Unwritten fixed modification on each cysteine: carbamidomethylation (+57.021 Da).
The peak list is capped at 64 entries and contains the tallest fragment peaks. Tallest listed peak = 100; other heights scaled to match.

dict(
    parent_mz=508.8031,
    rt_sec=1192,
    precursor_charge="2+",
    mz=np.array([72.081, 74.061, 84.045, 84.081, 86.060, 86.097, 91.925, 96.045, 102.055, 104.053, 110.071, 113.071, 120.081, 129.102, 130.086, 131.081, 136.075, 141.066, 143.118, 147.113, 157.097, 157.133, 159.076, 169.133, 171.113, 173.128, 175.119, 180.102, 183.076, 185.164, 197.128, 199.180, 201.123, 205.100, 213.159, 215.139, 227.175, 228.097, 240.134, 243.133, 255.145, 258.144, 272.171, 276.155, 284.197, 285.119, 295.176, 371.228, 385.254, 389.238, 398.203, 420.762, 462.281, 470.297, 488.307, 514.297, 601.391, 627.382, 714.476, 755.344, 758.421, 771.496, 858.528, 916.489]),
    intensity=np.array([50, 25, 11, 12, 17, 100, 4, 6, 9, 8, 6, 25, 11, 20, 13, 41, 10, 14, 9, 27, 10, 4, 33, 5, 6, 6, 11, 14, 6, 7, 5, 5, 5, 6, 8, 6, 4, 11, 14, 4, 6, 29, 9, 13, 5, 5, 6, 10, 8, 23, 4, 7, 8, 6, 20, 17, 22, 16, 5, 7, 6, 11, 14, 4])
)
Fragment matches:
| m/z | ion |
|---|---|
| 147.113 | y1 +K |
| 276.155 | y2 +E |
| 389.238 | y3 +L |
| 488.307 | y4 +V |
| 601.391 | y5 +L |
| 714.476 | y6 +I |
| 771.496 | y7 +G |
| 858.528 | y8 +S |
| 159.076 | b2 +GT |
| 129.102 | y1-H2O |
| 130.086 | y1-NH3 |
| 258.144 | y2-H2O |
| 371.228 | y3-H2O |
| 470.297 | y4-H2O |
| 420.762 | y8-H2O^2+ |
| 141.066 | b2-H2O |
| 228.097 | b3-H2O |
| 285.119 | b4-H2O |
| 398.203 | b5-H2O |
| 131.081 | a2 |
| 143.118 | int(GI-CO) |
| 171.113 | int(GI) |
| 185.164 | int(LV-CO) |
| 199.180 | int(IL-CO) |
| 213.159 | int(LV) |
| 215.139 | int(LE-CO) |
| 227.175 | int(IL) |
| 243.133 | int(LE) |
| 284.197 | int(GIL) |
| 72.081 | V immonium |
| 74.061 | T immonium |
| 84.045 | E-H2O immonium |
| 84.081 | K-NH3 immonium |
| 86.097 | L/I immonium |
| 102.055 | E immonium |
Peptide matches:
1) GTSGILVLEK - high, 99%
Chemical formula: C45H81N11O15; Precursor error: +0.3 ppm; Matched intensity: 69%; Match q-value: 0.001; Organism: Tepidanaerobacter acetatoxydans; Neutral mass: 1015.592 Da; Order not fixed by the main ion series: G1-T2

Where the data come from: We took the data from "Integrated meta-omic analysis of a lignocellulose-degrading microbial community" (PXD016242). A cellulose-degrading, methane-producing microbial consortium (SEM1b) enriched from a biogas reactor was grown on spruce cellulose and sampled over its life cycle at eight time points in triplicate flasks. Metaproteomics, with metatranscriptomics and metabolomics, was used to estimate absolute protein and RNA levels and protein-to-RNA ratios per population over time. Sample details: organism: SEM1b microbial consortium (Ruminiclostridium thermocellum, Coprothermobacter proteolyticus, Methanothermobacter thermautotrophicus and others); material: cells from culture; medium: spruce cellulose medium; time: 18 h. Protease for the digest: trypsin. Mass spectrometer Q Exactive, fragmentation HCD.